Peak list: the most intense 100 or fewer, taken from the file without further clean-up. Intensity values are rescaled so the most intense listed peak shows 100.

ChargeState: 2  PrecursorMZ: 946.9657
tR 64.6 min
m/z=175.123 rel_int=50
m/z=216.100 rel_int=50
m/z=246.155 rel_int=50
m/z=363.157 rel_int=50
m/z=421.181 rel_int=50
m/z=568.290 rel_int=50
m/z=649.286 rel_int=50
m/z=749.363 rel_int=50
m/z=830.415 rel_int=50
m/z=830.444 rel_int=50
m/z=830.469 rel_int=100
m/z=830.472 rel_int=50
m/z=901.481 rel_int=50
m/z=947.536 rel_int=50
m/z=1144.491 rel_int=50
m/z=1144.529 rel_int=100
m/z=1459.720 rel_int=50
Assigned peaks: 246.155: y2 +AR; 830.444: y7; 901.481: y8 +A; 1459.720: y13; 216.100: b2 +SQ
Assignment: SQFASDLDQATQNQLAR (high)
Elemental formula: C78H125N25O30; Theoretical neutral mass: 1891.9024 Da; Backbone bonds with an ion: 5 of 16; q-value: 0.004; Observed mass: 1891.917 Da; Cleavage: one end was not made by the enzyme; Order not fixed by the main ion series: S1-Q2, F3-A4, S5-Q9, T11-L15, A16-R17

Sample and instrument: Origin (species): Chlamydomonas reinhardtii. The proteins had been digested by trypsin. The mass spectrometer was TripleTOF 5600.